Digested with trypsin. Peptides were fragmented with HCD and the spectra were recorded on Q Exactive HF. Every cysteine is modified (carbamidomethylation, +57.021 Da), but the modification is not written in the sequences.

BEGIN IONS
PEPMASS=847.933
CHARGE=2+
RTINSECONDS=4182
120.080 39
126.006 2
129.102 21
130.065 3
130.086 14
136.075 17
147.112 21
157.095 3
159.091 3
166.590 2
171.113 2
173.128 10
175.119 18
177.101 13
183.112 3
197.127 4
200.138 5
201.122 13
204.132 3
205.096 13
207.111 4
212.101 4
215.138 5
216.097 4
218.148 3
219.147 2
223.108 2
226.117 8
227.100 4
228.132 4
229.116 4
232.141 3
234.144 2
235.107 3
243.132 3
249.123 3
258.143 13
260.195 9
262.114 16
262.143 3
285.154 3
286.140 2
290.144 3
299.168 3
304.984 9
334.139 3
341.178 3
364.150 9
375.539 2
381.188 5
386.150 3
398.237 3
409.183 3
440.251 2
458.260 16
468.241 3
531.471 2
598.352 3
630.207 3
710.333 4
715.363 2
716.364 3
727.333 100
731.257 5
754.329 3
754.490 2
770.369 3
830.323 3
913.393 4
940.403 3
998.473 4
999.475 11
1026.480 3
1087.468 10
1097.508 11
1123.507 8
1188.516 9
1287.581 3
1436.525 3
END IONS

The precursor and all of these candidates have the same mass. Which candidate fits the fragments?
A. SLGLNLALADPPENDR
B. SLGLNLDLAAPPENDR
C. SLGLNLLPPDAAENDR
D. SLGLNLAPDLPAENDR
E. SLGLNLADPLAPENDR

Answer: A
b and y ions matched to peaks: 9 for A, 7 for B, 6 for C, 7 for D and 7 for E.

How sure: 0.99
Fragment ions: 173.13 = a2, 175.12 = y1, 183.11 = b2-H2O, 201.12 = b2, 258.14 = b3, 285.15 = GLN internal, 290.14 = y2, 299.17 = NLA internal, 398.24 = LGLN internal, 468.24 = b5-NH3, 598.35 = b6, 727.33 = y6, 913.39 = y8, 1026.48 = y9, 1097.51 = y10